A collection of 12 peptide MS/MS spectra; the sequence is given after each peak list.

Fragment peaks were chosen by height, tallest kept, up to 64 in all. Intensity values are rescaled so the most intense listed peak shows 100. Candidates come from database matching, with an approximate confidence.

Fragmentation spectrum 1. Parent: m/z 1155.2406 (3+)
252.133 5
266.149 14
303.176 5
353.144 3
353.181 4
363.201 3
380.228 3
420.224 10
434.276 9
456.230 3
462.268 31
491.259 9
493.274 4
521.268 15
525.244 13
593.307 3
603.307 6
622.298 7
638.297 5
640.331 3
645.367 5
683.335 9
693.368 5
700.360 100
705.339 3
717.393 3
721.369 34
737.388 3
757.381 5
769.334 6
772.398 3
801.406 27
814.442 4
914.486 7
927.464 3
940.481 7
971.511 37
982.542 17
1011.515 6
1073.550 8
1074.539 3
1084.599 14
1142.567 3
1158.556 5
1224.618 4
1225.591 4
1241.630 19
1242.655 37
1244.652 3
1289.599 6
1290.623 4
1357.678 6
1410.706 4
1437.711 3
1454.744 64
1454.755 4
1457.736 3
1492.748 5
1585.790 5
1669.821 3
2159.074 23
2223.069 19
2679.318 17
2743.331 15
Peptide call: GAMPPAPVPPGTPAPPGPAAM(ox)MPDGTLGLTPPTTER (0.85)
Calculated monoisotopic mass: 3462.6986 Da | Intensity explained: 80% | Order taken from the database: G1-A6, P9-T12, P13-A14, P15-G17, P18-M21, G25-T26, P32-R36
Fragment annotation: int(PPG) at 252.133 | int(PPA) at 266.149 | int(PPGT) at 353.181 | int(PPAP) at 363.201 | int(PAPPG) at 420.224 | int(PPAPV) at 462.268 | int(PPGPAA) at 491.259 | int(PPGTPA) at 521.268 | b6 at 525.244 | y5 at 603.307 | b7 at 622.298 | y6-17 at 683.335 | a8 at 693.368 | y6 at 700.360 | b8 at 721.369 | y7 at 801.406 | y8 at 914.486 | y9 at 971.511 | b12 at 1073.550 | y10 at 1084.599 | b14 at 1241.630 | y12 at 1242.655 | y13 at 1357.678 | y14-17 at 1437.711 | y14 at 1454.744 | b17 at 1492.748 | y15 at 1585.790 | y22-64 at 2159.074 | y22 at 2223.069 | y28-64 at 2679.318 | y28 at 2743.331

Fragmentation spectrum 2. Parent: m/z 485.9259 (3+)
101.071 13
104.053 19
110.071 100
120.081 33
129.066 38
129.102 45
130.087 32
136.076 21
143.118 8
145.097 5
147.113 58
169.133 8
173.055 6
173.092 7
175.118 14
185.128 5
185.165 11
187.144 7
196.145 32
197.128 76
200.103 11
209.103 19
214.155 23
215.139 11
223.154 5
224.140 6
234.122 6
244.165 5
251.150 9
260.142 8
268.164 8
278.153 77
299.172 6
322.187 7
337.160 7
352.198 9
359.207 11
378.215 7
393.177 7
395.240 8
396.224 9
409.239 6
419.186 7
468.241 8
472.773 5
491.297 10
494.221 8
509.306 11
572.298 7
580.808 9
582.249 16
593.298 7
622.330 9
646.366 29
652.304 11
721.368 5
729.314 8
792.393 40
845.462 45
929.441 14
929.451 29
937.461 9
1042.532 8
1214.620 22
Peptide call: QIATLHAQVTDMK (0.99)
Calculated monoisotopic mass: 1454.7551 Da | Intensity explained: 73% | Order taken from the database: Q1-I2, A7-Q8
Fragment annotation: a1 at 101.071 | imm. M at 104.053 | imm. H at 110.071 | y1-18 at 129.102 | y1-17 at 130.087 | int(AT-28) at 145.097 | y1 at 147.113 | int(AT) at 173.092 | int(IA) at 185.128 | int(TL-28) at 187.144 | int(TL-18) at 197.128 | int(AQ) at 200.103 | int(HA) at 209.103 | a2 at 214.155 | int(TL) at 215.139 | int(LH-28) at 223.154 | b2-18 at 224.140 | int(LH) at 251.150 | y2-18 at 260.142 | y2 at 278.153 | int(AQV) at 299.172 | int(LHA) at 322.187 | int(HAQ) at 337.160 | int(TLH) at 352.198 | b7-18^2 at 359.207 | y3 at 393.177 | b4-18 at 396.224 | b9-18^2 at 472.773 | y4 at 494.221 | b5-18 at 509.306 | y10^2 at 572.298 | b11-18^2 at 580.808 | y5 at 593.298 | b6-18 at 646.366 | y7 at 792.393 | b8-18 at 845.462 | y8 at 929.451 | y9 at 1042.532 | y11 at 1214.620

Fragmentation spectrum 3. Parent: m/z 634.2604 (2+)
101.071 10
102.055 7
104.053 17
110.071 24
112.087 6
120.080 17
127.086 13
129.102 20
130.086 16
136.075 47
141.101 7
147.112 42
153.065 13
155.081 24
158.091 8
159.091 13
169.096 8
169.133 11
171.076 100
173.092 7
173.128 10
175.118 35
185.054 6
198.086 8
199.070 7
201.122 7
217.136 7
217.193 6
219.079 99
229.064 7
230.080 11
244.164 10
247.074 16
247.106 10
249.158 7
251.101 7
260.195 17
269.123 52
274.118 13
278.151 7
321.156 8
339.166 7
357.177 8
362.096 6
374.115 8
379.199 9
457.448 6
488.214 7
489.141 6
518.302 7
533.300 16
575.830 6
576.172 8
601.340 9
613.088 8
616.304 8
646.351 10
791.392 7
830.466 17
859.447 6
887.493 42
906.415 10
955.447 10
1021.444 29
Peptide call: DMDDEESWIK (0.99)
Calculated monoisotopic mass: 1266.5074 Da | Intensity explained: 33% | Order taken from the database: D1-M2, S7-W8
Fragment annotation: imm. E at 102.055 | imm. M at 104.053 | y1-18 at 129.102 | y1-17 at 130.086 | y1 at 147.112 | imm. W at 159.091 | a2 at 219.079 | b2-18 at 229.064 | b2 at 247.074 | y2 at 260.195 | b3 at 362.096 | int(DEE) at 374.115 | int(DDEE) at 489.141 | y4 at 533.300 | y6 at 791.392 | y7 at 906.415 | y8 at 1021.444

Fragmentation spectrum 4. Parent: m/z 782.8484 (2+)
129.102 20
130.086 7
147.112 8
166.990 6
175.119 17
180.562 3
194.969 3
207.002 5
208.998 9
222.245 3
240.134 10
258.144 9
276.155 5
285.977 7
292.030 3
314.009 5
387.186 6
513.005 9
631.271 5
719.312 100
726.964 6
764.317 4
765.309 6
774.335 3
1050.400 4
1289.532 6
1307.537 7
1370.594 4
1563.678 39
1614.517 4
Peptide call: KEEKEEEEEEEK (0.90)
Calculated monoisotopic mass: 1563.6788 Da | Intensity explained: 27% | Order taken from the database: K1-E2
Fragment annotation: y1-18 at 129.102 | y1-17 at 130.086 | y1 at 147.112 | b2-18 at 240.134 | b2 at 258.144 | y2 at 276.155 | b3 at 387.186 | prec-17^2 at 774.335 | y8 at 1050.400 | b10 at 1289.532 | y10 at 1307.537

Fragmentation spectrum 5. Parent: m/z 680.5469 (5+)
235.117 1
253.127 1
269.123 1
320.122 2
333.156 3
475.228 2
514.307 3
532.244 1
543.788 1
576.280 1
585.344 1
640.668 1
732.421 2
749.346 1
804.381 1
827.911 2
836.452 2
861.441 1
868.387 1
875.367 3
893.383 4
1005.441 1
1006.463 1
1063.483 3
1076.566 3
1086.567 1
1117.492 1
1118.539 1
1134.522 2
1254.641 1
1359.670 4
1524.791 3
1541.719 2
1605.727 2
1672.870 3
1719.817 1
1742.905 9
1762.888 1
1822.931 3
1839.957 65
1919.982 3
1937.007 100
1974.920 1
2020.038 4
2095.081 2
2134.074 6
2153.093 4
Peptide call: FGQAATMEGIGAIGGTPPAFNRPAPGAEFAPNKR (0.99)
Calculated monoisotopic mass: 3397.6990 Da | Intensity explained: 87% | Order taken from the database: F1-Q3, M7-G9, G15-T16, A19-F20, N21-R22, P23-A24, P25-E28, P31-R34
Fragment annotation: b3 at 333.156 | b5 at 475.228 | y4 at 514.307 | y10^2 at 543.788 | b6 at 576.280 | y5 at 585.344 | y6 at 732.421 | y15-17^2 at 827.911 | b9-18 at 875.367 | b9 at 893.383 | b10 at 1006.463 | b11 at 1063.483 | y21^2 at 1076.566 | y10 at 1086.567 | b12-17 at 1117.492 | b12 at 1134.522 | y12 at 1254.641 | y14 at 1524.791 | b17-18 at 1541.719 | y16 at 1742.905 | y17-17 at 1822.931 | y17 at 1839.957 | y18-17 at 1919.982 | y18 at 1937.007 | y19-18 at 2020.038 | y20 at 2095.081 | y21-18 at 2134.074

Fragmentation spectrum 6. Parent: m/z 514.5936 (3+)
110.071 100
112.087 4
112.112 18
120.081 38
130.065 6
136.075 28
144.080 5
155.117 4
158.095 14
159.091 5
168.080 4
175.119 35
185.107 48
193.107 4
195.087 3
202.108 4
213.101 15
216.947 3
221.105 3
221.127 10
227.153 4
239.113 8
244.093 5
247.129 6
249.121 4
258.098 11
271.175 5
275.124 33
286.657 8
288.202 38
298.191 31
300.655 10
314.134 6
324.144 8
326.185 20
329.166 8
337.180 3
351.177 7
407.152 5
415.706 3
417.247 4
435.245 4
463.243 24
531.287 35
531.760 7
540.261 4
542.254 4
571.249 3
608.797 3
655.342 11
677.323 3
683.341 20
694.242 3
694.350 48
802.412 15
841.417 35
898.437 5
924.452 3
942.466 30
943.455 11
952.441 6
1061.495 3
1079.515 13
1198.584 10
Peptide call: IWYHTFYNELR (0.90)
Calculated monoisotopic mass: 1540.7463 Da | Intensity explained: 55% | Order taken from the database: I1-Y3
Fragment annotation: imm. H at 110.071 | imm. R-17 at 112.087 | imm. F at 120.081 | imm. Y at 136.075 | y1-17 at 158.095 | imm. W at 159.091 | y1 at 175.119 | int(HT-18) at 221.105 | int(TF-28) at 221.127 | int(HT) at 239.113 | int(NE) at 244.093 | int(TF) at 249.121 | y2-17 at 271.175 | y2 at 288.202 | b5^2 at 351.177 | b6-18^2 at 415.706 | y3 at 417.247 | y4 at 531.287 | y8^2 at 540.261 | y5-17 at 677.323 | y5 at 694.350 | y6 at 841.417 | y7-18 at 924.452 | y7 at 942.466 | y8 at 1079.515

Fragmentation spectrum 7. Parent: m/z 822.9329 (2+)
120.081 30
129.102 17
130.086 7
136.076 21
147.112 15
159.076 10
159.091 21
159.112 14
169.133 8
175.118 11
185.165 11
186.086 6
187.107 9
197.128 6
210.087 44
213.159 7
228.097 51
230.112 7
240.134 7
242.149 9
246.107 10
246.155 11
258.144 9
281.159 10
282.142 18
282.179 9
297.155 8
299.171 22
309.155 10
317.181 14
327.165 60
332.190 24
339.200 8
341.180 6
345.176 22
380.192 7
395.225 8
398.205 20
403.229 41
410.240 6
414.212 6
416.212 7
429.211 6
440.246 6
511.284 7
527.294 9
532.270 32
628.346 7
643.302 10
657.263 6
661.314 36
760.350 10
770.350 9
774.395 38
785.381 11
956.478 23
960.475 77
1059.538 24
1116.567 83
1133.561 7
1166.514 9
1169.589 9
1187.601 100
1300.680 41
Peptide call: GTSVIAGVWLEEAGQK (0.99)
Calculated monoisotopic mass: 1643.8519 Da | Intensity explained: 69% | Order taken from the database: G1-T2, G14-Q15
Fragment annotation: y1-18 at 129.102 | y1-17 at 130.086 | y1 at 147.112 | b2 at 159.076 | imm. W at 159.091 | int(SV-28) at 159.112 | int(VI-28) at 185.165 | int(GQ) at 186.086 | int(SV) at 187.107 | int(VI) at 213.159 | b3-18 at 228.097 | int(IAG) at 242.149 | b3 at 246.107 | y2-17 at 258.144 | a4 at 317.181 | b4-18 at 327.165 | y3 at 332.190 | b4 at 345.176 | y4 at 403.229 | int(AGVW) at 414.212 | int(WLE) at 429.211 | b5-18 at 440.246 | b6-18 at 511.284 | y5 at 532.270 | y6-18 at 643.302 | y6 at 661.314 | y7 at 774.395 | y8 at 960.475 | y9 at 1059.538 | y10 at 1116.567 | y11-18 at 1169.589 | y11 at 1187.601 | y12 at 1300.680

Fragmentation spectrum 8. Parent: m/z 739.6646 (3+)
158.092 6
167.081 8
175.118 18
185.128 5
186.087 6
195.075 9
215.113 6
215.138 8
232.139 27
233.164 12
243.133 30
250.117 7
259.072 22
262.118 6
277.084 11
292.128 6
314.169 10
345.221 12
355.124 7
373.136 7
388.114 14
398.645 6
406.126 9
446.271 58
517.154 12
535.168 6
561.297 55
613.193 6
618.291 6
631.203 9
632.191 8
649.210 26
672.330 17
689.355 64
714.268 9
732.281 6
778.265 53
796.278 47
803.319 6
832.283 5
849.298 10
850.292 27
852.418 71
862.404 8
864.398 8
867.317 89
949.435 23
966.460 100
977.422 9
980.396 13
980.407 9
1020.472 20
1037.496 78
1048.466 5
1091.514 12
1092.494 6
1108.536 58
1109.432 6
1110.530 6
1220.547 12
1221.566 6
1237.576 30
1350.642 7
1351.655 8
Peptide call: EM(ox)EENFALEAANYQDTIGR (0.99)
Calculated monoisotopic mass: 2215.9692 Da | Intensity explained: 88% | Order taken from the database: E1-M2
Fragment annotation: y1-17 at 158.092 | y1 at 175.118 | int(AL) at 185.128 | int(AN) at 186.087 | y2-17 at 215.113 | int(TI) at 215.138 | y2 at 232.139 | int(LE) at 243.133 | b2-18 at 259.072 | int(NF) at 262.118 | b2 at 277.084 | int(YQ) at 292.128 | int(ALE) at 314.169 | y3 at 345.221 | int(EEN-18) at 355.124 | int(EEN) at 373.136 | b3-18 at 388.114 | b3 at 406.126 | y4 at 446.271 | b4-18 at 517.154 | b4 at 535.168 | y5 at 561.297 | b5-18 at 631.203 | b5 at 649.210 | y6-17 at 672.330 | y6 at 689.355 | b6-64 at 732.281 | b6-18 at 778.265 | b6 at 796.278 | b7-64 at 803.319 | b7-18 at 849.298 | b7-17 at 850.292 | y7 at 852.418 | b7 at 867.317 | y8-17 at 949.435 | y8 at 966.460 | b8 at 980.407 | y9-17 at 1020.472 | y9 at 1037.496 | y10-17 at 1091.514 | y10 at 1108.536 | b9 at 1109.432 | y11-17 at 1220.547 | y11 at 1237.576

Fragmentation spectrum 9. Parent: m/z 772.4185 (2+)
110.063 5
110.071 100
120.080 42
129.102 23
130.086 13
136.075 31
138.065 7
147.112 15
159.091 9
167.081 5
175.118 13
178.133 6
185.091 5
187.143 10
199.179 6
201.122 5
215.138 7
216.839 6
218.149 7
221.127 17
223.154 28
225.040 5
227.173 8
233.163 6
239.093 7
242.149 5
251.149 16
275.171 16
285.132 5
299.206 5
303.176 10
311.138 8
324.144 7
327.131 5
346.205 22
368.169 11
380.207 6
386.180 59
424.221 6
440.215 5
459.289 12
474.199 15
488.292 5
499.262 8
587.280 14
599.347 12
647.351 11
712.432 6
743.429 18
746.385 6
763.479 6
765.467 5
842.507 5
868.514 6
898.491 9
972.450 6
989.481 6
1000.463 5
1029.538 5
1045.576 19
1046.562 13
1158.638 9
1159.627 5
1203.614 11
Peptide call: TFHIFYYLIAGAK (0.99)
Calculated monoisotopic mass: 1542.8235 Da | Intensity explained: 69% | Order taken from the database: T1-H3
Fragment annotation: imm. H at 110.071 | imm. F at 120.080 | y1-18 at 129.102 | y1-17 at 130.086 | imm. Y at 136.075 | y1 at 147.112 | int(LI-28) at 199.179 | y2-17 at 201.122 | y2 at 218.149 | a2 at 221.127 | int(HI-28) at 223.154 | int(LI) at 227.173 | int(IAG) at 242.149 | int(HI) at 251.149 | y3 at 275.171 | int(FH) at 285.132 | int(FY) at 311.138 | int(YY) at 327.131 | y4 at 346.205 | b3-18 at 368.169 | b3 at 386.180 | int(IFY) at 424.221 | int(YYL) at 440.215 | y5 at 459.289 | int(FYY) at 474.199 | b4 at 499.262 | int(IFYY) at 587.280 | y8 at 898.491 | b7 at 972.450 | y9 at 1045.576 | y10 at 1158.638

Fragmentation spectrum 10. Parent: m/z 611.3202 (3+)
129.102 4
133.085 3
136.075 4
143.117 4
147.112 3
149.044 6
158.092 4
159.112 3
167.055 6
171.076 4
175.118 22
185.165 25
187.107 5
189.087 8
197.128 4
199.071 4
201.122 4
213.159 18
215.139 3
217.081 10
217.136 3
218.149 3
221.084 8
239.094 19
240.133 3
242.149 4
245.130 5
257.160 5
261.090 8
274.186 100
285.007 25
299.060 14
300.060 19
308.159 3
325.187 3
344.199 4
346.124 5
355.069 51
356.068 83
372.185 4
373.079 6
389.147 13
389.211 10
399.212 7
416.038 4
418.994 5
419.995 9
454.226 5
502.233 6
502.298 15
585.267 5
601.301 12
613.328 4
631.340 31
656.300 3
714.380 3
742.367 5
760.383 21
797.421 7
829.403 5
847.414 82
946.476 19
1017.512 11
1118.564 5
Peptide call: VLMEQLTAVSEELDVR (0.99)
Calculated monoisotopic mass: 1830.9397 Da | Intensity explained: 61% | Order taken from the database: V1-L2, E4-Q5
Fragment annotation: y1-17 at 158.092 | int(VS-28) at 159.112 | y1 at 175.118 | a2 at 185.165 | int(VS) at 187.107 | int(SE-28) at 189.087 | int(LT-18) at 197.128 | int(SE-18) at 199.071 | b2 at 213.159 | int(LT) at 215.139 | int(SE) at 217.081 | int(LM-28) at 217.136 | int(QL) at 242.149 | int(LM) at 245.130 | y2-17 at 257.160 | int(ME) at 261.090 | y2 at 274.186 | b3 at 344.199 | int(SEE) at 346.124 | y3-17 at 372.185 | int(MEQ) at 389.147 | y3 at 389.211 | int(LMEQ) at 502.233 | y4 at 502.298 | b5 at 601.301 | y5-18 at 613.328 | y5 at 631.340 | b6 at 714.380 | y6-18 at 742.367 | y6 at 760.383 | b7-18 at 797.421 | y7-18 at 829.403 | y7 at 847.414 | y8 at 946.476 | y9 at 1017.512 | y10 at 1118.564

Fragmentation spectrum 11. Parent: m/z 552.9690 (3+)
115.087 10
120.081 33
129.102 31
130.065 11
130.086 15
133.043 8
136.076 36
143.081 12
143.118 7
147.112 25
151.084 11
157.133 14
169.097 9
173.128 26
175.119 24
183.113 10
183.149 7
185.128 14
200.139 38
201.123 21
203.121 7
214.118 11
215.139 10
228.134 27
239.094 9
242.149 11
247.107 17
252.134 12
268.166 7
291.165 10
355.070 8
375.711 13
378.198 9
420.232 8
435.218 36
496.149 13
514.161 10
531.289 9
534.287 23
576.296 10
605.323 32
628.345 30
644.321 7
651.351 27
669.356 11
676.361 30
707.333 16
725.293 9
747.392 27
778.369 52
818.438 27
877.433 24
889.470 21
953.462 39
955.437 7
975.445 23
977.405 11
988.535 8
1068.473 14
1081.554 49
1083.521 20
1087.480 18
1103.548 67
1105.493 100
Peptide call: LAGASPATVAAAAAVGSGSK (0.99)
Calculated monoisotopic mass: 1655.8842 Da | Intensity explained: 32% | Order taken from the database: L1-A2, A4-T8, G18-S19
Fragment annotation: y1-18 at 129.102 | y1-17 at 130.086 | y1 at 147.112 | a2 at 157.133 | b2 at 185.128 | int(AAA) at 214.118 | int(AVG) at 228.134 | b3 at 242.149 | y3 at 291.165 | y4 at 378.198 | y5 at 435.218 | y6 at 534.287 | y7 at 605.323 | b8-18 at 651.351 | b8 at 669.356 | y8 at 676.361 | y9 at 747.392 | y10 at 818.438 | y11 at 889.470 | y12 at 988.535

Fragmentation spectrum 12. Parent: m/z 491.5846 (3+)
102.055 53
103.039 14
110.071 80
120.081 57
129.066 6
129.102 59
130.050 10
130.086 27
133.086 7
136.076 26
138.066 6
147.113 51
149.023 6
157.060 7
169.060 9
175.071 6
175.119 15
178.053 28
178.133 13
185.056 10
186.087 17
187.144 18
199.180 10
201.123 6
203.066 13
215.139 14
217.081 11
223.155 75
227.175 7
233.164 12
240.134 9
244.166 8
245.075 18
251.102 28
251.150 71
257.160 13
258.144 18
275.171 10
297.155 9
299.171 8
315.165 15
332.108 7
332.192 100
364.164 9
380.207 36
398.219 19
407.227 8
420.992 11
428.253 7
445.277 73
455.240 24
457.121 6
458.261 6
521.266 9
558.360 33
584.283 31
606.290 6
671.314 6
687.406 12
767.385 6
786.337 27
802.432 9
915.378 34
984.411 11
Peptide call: HIFGESDELIGQK (0.99)
Calculated monoisotopic mass: 1471.7307 Da | Intensity explained: 76% | Order taken from the database: H1-I2
Fragment annotation: imm. E at 102.055 | imm. H at 110.071 | imm. F at 120.081 | y1-18 at 129.102 | y1-17 at 130.086 | y1 at 147.113 | int(SD-28) at 175.071 | int(SD-18) at 185.056 | int(GQ) at 186.087 | int(LI-28) at 199.180 | int(SD) at 203.066 | int(ES) at 217.081 | a2 at 223.155 | int(LI) at 227.175 | int(DE) at 245.075 | b2 at 251.150 | y2-18 at 257.160 | y2-17 at 258.144 | y2 at 275.171 | int(IGQ) at 299.171 | y3-17 at 315.165 | int(ESD) at 332.108 | y3 at 332.192 | b3-18 at 380.207 | b3 at 398.219 | y4-17 at 428.253 | y4 at 445.277 | b4 at 455.240 | y5 at 558.360 | b5 at 584.283 | b6 at 671.314 | y6 at 687.406 | b7 at 786.337 | y7 at 802.432 | b8 at 915.378

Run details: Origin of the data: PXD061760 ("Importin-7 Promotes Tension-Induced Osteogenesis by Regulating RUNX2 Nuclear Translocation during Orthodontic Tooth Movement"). Species: Rattus norvegicus. The proteins had been digested by trypsin. MS used: Q Exactive. Note that fragments of known charge are reported as if singly charged.